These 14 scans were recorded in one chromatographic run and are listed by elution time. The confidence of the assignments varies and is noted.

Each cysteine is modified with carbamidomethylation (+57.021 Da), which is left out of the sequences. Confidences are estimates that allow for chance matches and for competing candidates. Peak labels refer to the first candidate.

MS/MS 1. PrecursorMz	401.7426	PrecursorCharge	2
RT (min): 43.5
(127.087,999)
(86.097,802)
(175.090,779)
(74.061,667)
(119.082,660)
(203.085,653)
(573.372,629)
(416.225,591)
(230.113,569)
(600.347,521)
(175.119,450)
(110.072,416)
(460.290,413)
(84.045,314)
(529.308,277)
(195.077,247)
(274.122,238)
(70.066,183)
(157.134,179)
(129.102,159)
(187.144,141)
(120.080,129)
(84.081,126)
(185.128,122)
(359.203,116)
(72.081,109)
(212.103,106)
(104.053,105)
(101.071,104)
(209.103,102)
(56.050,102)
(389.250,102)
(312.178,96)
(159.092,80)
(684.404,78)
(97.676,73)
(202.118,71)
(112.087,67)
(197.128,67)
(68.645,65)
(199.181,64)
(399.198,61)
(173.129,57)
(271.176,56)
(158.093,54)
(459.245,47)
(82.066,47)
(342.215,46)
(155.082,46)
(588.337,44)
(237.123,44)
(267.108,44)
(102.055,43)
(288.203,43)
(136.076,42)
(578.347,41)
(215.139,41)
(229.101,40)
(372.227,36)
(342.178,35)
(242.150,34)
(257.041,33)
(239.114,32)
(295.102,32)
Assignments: 86.097 = imm(L/I), 74.061 = a1, 573.372 = y5, 230.113 = b2, 175.119 = y1, 460.290 = y4, 84.045 = imm(Q-17), 212.103 = b2-18, 101.071 = imm(Q), 389.250 = y3, 684.404 = y6-17, 202.118 = a2, 112.087 = imm(R-17), 271.176 = y2-17, 158.093 = y1-17, 342.215 = y6-18^2, 288.203 = y2, 372.227 = y3-17
Best candidate: TQIATLR
Estimated probability: 90%
Another precursor seems to contribute: AMALGPSR, charge 2, m/z 401.72; its peaks: 203.085 = b2, 274.122 = b3, 359.203 = y3, 416.225 = y4, 529.308 = y5, 600.347 = y6

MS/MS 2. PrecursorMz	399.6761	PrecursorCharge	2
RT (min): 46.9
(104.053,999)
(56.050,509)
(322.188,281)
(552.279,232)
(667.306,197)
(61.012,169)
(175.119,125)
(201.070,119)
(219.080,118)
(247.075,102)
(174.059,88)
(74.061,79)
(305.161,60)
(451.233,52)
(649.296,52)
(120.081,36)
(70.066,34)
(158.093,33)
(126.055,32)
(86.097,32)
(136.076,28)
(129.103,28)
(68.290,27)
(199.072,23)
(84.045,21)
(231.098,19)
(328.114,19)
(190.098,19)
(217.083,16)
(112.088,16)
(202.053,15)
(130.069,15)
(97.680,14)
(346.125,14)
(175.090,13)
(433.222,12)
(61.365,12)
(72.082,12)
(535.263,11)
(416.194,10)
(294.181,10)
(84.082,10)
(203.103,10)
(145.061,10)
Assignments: none
Best candidate: no peptide assigned

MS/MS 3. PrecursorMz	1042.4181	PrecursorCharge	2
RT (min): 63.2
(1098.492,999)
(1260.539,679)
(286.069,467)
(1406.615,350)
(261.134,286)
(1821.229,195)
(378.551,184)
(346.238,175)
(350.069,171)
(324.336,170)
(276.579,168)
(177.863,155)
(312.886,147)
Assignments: 1406.615 = y12
Best candidate: DGNFDESAVNCCVHNAM[Oxidation]K
Estimated probability: 55%

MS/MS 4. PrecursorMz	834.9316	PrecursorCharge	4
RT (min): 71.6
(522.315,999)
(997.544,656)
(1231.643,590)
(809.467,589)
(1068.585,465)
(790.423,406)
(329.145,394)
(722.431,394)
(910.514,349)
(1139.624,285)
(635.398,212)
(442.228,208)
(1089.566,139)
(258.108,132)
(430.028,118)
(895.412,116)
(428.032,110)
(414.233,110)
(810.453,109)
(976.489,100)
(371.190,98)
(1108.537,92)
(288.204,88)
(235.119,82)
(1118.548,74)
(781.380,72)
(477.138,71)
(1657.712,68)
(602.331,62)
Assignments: none
Best candidate: no peptide assigned
Part of the spectrum fits: AAADLPHKDQALPPHPQSHNAAASTSSLPHLR, charge 4, m/z 834.68; its peaks: 288.204 = y2, 329.145 = b4, 442.228 = b5, 522.315 = y4, 635.398 = y5, 722.431 = y6, 809.467 = y7, 910.514 = y8, 997.544 = y9, 1068.585 = y10, 1139.624 = y11, 1231.643 = b12

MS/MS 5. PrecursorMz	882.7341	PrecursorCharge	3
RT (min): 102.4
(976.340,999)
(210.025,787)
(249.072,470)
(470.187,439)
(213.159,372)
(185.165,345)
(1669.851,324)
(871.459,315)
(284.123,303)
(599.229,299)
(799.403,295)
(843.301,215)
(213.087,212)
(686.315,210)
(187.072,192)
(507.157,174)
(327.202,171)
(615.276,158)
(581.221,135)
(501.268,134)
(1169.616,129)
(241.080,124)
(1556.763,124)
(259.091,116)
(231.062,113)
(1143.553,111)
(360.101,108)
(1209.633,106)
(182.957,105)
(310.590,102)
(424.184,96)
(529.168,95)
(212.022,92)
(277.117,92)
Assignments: none
Best candidate: no confident match
Part of the spectrum fits: VLNSSGAKNPPSGFEAIPDAGEEEDD, charge 3, m/z 882.40; its peaks: 213.159 = b2, 249.072 = y2, 327.202 = b3, 501.268 = b5, 507.157 = y4, 871.459 = b9, 976.340 = y9, 1556.763 = b16, 1669.851 = b17

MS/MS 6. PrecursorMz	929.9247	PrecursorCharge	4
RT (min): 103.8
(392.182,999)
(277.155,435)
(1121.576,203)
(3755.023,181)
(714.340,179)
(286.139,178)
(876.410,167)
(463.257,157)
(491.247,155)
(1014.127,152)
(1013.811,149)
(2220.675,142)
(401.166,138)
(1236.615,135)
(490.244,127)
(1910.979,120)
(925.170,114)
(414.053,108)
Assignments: none
Best candidate: unknown

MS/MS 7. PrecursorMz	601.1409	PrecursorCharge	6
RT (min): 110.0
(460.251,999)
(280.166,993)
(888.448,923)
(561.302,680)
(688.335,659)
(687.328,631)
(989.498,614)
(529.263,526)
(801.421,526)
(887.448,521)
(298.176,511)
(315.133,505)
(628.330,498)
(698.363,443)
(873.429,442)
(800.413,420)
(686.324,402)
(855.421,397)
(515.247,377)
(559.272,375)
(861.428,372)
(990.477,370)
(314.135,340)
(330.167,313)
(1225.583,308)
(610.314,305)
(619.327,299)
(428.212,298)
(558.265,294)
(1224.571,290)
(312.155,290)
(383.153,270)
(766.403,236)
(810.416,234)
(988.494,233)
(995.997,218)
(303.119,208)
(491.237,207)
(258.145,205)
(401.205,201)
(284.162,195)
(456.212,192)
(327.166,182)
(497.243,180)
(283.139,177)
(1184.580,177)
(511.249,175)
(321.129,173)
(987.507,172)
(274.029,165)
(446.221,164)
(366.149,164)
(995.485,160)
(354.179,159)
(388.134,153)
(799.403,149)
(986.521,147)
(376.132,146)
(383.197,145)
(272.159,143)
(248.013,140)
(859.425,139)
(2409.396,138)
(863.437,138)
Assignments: none
Best candidate: no peptide assigned

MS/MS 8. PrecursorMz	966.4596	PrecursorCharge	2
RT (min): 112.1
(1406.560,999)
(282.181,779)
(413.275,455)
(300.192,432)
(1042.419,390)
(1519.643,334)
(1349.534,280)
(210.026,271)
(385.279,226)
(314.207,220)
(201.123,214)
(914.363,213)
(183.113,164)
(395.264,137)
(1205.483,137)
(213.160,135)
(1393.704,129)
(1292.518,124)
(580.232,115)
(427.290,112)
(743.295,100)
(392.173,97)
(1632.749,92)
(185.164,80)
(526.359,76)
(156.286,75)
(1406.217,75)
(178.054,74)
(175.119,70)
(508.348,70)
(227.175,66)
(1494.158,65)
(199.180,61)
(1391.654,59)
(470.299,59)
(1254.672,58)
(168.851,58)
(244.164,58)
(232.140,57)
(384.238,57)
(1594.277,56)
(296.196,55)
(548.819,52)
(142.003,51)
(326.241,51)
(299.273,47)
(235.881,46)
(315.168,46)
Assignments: 413.275 = b4, 1519.643 = y12, 385.279 = a4, 314.207 = b3, 201.123 = b2, 183.113 = b2-18, 395.264 = b4-18, 427.290 = int(IIVT), 175.119 = y1, 296.196 = b3-18, 326.241 = int(IIV)
Best candidate: SIIVTWAFVDFACCSR
Estimated probability: 50%

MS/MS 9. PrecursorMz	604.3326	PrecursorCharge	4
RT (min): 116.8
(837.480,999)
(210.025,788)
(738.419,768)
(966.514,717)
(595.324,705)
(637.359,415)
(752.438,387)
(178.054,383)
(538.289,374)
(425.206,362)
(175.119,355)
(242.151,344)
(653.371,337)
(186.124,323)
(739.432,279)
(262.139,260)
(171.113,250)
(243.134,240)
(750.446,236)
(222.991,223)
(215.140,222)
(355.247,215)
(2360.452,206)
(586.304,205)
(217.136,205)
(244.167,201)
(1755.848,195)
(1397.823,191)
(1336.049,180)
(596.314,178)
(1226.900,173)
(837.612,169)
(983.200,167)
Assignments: 738.419 = y7, 752.438 = b7, 175.119 = y1, 653.371 = b6, 355.247 = b3
Best candidate: RVVPNSVYWGFSVGKPPVNVGR
Estimated probability: 60%

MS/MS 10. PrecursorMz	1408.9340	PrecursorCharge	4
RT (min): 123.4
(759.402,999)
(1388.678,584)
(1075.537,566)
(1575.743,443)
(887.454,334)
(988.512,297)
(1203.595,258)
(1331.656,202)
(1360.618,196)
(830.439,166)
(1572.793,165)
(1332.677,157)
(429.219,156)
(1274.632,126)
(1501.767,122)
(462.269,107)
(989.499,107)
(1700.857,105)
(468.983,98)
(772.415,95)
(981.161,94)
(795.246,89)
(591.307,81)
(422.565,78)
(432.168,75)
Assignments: none
Best candidate: unidentified

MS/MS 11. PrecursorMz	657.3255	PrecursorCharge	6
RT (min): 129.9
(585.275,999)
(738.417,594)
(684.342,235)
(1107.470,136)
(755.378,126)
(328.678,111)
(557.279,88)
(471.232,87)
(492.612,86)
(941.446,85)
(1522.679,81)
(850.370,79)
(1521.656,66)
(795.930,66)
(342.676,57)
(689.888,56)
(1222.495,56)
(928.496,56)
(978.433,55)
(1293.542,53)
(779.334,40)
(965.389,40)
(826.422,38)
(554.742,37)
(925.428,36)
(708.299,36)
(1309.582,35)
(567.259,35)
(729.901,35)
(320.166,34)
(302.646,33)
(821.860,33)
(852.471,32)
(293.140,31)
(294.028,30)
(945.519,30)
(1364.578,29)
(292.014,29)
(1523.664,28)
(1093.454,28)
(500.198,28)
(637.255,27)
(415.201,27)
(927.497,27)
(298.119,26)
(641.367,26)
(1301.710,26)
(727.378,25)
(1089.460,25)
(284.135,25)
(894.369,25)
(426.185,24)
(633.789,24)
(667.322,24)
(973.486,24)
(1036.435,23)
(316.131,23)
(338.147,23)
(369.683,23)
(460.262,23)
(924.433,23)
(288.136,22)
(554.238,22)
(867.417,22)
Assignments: none
Best candidate: unassigned

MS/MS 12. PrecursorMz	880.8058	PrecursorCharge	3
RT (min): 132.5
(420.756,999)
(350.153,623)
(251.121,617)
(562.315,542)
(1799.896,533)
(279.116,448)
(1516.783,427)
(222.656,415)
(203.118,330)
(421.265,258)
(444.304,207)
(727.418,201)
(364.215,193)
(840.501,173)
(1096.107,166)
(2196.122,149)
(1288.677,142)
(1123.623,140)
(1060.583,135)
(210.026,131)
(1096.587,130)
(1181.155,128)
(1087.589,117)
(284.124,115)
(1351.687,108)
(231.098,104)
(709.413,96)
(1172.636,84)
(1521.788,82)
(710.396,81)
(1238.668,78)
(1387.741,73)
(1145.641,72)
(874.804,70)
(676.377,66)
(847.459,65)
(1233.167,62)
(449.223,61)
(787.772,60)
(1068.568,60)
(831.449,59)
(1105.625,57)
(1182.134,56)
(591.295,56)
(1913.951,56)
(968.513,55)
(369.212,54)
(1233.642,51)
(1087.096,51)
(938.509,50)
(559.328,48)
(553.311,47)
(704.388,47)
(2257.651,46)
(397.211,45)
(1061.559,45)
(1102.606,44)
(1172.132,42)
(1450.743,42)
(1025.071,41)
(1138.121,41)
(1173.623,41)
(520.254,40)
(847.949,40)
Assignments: none
Best candidate: unidentified

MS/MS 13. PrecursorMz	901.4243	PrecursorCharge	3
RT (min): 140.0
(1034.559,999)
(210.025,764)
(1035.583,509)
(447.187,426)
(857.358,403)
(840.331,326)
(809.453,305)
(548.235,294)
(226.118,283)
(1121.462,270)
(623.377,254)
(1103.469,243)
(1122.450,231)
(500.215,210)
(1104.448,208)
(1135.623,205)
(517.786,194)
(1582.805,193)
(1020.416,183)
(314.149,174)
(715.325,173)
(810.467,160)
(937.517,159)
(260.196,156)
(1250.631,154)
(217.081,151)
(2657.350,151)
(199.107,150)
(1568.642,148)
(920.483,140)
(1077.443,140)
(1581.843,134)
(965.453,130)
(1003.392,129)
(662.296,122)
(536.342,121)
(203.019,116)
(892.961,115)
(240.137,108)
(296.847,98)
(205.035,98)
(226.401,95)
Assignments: none
Best candidate: none found

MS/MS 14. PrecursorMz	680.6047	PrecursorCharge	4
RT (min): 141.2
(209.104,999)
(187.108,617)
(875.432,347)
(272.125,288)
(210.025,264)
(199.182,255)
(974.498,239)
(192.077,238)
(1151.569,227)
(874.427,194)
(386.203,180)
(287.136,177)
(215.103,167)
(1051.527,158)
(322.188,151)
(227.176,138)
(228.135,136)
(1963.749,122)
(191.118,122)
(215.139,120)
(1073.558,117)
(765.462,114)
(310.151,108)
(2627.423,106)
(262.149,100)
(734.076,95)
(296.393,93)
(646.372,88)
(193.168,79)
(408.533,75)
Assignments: none
Best candidate: not identified

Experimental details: The study's record names Leishmania tarentolae and Trypanosoma cruzi cruzi. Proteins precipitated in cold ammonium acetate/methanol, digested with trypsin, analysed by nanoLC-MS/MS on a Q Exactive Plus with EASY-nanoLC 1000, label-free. The protease used was trypsin. Fragmentation was done with HCD.